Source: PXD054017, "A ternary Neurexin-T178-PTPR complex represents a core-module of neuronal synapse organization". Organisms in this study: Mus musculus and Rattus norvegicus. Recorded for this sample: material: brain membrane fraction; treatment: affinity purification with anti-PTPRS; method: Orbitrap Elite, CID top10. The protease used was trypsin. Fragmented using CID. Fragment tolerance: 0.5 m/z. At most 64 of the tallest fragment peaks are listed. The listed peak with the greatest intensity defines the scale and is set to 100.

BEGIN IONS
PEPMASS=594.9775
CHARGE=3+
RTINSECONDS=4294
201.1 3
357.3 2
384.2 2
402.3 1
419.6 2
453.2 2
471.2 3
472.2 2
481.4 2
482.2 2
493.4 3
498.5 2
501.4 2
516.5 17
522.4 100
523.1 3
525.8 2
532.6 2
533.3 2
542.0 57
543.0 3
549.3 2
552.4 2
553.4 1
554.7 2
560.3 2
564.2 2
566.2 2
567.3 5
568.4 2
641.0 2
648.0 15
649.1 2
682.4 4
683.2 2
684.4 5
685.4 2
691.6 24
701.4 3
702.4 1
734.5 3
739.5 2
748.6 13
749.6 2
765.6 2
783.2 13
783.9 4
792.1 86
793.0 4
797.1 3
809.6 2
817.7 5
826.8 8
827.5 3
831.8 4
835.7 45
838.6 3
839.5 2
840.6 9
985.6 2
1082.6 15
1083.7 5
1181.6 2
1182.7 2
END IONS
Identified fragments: b2 201.1 | b5-H2O 471.2 | y7²⁺ 493.4 | y13-H2O³⁺ 522.4 | y8²⁺ or b10²⁺ 542.0 | y10²⁺ 648.0 | y11-H2O²⁺ 682.4 | y11²⁺ 691.6 | y12-H2O²⁺ 739.5 | y12²⁺ 748.6 | y13-H2O²⁺ 783.2 | y13²⁺ 792.1 | y14²⁺ 835.7 | y6 838.6 | y7 985.6 | y8 or b10 1082.6 | y9 1181.6 | y9 M+1 1182.7
Interpretation: LSSNSIVPFHLYMFK
Reliability: 0.99
PTMs: none
Elemental formula: C85H127N19O21S
Mass error: -3.8 ppm
Matched intensity: 74%
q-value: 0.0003
Protein: Teneurin-4 (Tenm4, Q3UHK6)
Protein's organism: Mus musculus
Precursor neutral mass: 1781.911 Da
Order not shown by the fragments: V7-P8, H10-K15